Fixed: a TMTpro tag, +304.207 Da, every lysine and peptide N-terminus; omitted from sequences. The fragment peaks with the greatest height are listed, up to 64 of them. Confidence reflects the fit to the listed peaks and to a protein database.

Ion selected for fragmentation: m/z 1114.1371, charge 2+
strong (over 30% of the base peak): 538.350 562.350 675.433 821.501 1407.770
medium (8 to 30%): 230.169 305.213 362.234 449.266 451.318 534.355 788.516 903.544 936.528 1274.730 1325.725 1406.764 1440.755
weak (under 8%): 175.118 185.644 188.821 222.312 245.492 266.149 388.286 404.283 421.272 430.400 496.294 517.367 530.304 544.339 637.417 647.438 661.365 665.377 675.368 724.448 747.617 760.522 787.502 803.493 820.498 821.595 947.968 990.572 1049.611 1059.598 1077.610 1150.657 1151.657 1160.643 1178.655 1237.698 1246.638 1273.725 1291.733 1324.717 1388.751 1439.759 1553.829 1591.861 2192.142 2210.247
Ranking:
* GSLLIDSSTIDPSVSK - 99%
Elemental formula: C85[13C]14H169N19[15N]4O33; Share of listed intensity explained: 73%; Bonds covered: 15 of 15; Protein: 3-hydroxyisobutyrate dehydrogenase, mitochondrial (Hibadh, Q99L13); Location: 125-140; Species: Mus musculus; Observed mass: 2226.260 Da; Residues whose order the peaks leave open: none
Peak annotations:
305.213 intact tag
362.234 b1
421.272 a2
449.266 b2
451.318 y1
534.355 a3
538.350 y2
544.339 b3-18
562.350 b3
637.417 y3
647.438 a4
675.433 b4
724.448 y4
760.522 a5
788.516 b5
803.493 y5-18
821.501 y5
903.544 b6
936.528 y6
990.572 b7
1049.611 y7
1059.598 b8-18
1077.610 b8
1150.657 y8
1160.643 b9-18
1178.655 b9
1237.698 y9
1273.725 b10-18
1291.733 b10
1324.717 y10
1388.751 b11-18
1406.764 b11
1439.759 y11

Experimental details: Species sampled: Mus musculus. The sample: strain: C57BL/6J; genotype: wild type; mixed in run: ages 6, 15, 24 and 30 months. Proteins were digested with trypsin. Instrument: Orbitrap Fusion Lumos.